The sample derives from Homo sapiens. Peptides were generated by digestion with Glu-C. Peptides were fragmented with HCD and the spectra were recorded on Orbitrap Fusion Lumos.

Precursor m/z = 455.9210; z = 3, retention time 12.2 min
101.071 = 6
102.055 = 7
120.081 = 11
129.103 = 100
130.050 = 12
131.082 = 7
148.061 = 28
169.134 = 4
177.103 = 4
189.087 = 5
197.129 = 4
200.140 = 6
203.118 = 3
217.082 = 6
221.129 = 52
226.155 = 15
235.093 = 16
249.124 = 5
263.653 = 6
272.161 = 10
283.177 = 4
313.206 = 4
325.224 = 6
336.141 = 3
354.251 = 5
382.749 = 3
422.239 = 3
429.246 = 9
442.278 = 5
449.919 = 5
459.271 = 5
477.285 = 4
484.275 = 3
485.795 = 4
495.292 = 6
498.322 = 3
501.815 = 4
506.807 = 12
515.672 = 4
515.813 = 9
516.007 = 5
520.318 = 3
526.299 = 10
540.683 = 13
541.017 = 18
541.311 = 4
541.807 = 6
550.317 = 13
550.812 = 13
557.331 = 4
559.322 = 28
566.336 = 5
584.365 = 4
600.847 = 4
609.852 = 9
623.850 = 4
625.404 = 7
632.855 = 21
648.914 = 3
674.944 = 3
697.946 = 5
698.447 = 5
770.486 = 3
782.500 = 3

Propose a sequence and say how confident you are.
* TFQKRQKLTSE [99%]

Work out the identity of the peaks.
101.07 imm(Q), 102.06 imm(E), 120.08 imm(F), 130.05 y1-H2O+, 148.06 y1+, 189.09 int TS, 217.08 y2-H2O+, 221.13 a2+, 235.09 y2+, 249.12 b2+, 336.14 y3+, 422.24 y7-H2O++, 449.92 prec-H2O+++, 459.27 b7++, 495.29 y8++, 506.81 b8-H2O++, 515.81 b8++, 550.32 y9-H2O++, 550.81 y9-NH3++, 557.33 b9-H2O++, 559.32 y9++, 566.34 b9++, 600.85 b10-H2O++, 609.85 b10++, 623.85 y10-H2O++, 632.86 y10++

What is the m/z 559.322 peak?
m/z 559.322 is y9++: the last 9 residues (QKRQKLTSE), charge 2+.

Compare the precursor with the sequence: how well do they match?
Theoretical m/z = 455.9210, thus error = 0.0 ppm.

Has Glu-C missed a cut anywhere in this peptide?
No site was missed.